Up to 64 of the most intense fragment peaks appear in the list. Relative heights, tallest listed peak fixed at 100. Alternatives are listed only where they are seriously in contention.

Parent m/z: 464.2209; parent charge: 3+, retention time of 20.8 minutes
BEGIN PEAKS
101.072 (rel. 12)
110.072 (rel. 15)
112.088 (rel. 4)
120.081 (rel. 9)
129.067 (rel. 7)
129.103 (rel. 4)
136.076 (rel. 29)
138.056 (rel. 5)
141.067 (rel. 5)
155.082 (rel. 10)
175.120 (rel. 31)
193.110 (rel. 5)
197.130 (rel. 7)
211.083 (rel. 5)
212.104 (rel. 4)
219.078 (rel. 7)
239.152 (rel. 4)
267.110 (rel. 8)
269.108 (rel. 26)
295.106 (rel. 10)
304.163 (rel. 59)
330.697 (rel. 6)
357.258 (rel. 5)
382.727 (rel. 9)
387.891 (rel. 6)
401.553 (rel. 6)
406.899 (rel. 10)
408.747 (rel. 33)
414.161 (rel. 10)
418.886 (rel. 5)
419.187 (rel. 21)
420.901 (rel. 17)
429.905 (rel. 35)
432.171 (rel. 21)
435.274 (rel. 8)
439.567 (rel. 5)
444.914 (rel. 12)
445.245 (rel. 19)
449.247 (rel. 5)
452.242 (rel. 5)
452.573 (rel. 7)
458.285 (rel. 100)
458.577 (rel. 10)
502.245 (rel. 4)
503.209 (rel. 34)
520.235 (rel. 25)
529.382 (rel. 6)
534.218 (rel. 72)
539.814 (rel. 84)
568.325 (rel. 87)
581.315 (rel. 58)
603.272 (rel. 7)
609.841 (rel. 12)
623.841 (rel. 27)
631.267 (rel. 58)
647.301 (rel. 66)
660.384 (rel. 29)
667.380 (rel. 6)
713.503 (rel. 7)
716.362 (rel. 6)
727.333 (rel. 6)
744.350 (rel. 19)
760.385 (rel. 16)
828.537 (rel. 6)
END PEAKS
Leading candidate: HMYAQIIDDER
Est. probability: 99%
Molecular formula: C59H91N17O20S; Error: +4.4 ppm; Precursor neutral mass: 1389.641 Da; Order not shown by the fragments: H1-M2
Annotated peaks: 534.22 = y(4) | 647.30 = y(5) | 304.16 = y(2) | 631.27 = b(5) | 503.21 = b(4) | 175.12 = y(1) | 136.08 = Imm-Y | 269.11 = b(2) | 432.17 = b(3) | 419.19 = y(3) | 744.35 = b(6) | 760.39 = y(6) | 110.07 = Imm-H | 101.07 = Imm-Q | 414.16 = b(3)-H2O | 603.27 = a(5) | 716.36 = a(6) | 112.09 = Imm-R-NH3

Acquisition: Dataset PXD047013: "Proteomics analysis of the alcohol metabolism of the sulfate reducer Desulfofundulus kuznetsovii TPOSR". The sample analysed here came from Desulfofundulus sp. TPOSR. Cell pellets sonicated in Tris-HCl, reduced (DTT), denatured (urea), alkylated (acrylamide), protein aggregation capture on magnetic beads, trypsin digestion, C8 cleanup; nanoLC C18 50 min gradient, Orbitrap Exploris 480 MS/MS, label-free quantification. Sample conditions: strain: TPOSR (DSM 110707); genome: GCF_011393055.1; material: cells; treatment: lactate (20 mM) as electron donor; time: mid-exponential phase. The protease used was trypsin. The mass spectrometer used was Orbitrap Exploris 480, with HCD as the fragmentation method.